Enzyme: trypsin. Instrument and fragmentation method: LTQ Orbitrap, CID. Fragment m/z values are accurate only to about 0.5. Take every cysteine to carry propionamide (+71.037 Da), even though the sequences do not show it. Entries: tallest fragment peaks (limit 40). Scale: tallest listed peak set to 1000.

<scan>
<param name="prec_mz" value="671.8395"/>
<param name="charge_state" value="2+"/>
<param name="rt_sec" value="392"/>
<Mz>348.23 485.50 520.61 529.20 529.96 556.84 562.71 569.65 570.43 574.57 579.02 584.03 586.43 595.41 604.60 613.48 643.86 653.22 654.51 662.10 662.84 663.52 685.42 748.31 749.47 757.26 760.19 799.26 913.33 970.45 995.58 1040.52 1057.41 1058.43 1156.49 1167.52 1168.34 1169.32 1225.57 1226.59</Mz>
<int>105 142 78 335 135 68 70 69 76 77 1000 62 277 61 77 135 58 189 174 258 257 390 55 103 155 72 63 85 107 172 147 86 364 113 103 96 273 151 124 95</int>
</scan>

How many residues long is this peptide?
Peptide length = 13 residues.

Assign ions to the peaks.
348.23 y3+ +SNK | 586.43 y5+ +TH | 685.42 y6+ +V | 799.26 y7+ +N | 913.33 y8+ +N | 970.45 y9+ +G | 1057.41 y10+ +S | 529.20 y10++ | 1156.49 y11+ +V | 579.02 y11++ | 757.26 b8+ | 995.58 b10+ +TH | 1040.52 y10-NH3+ | 485.50 y4+ or y9++ | 662.84 parent-H2O++ | 1058.43 y10+ 13C

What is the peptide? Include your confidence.
SVVSGNNVTHSNK
How sure: 0.99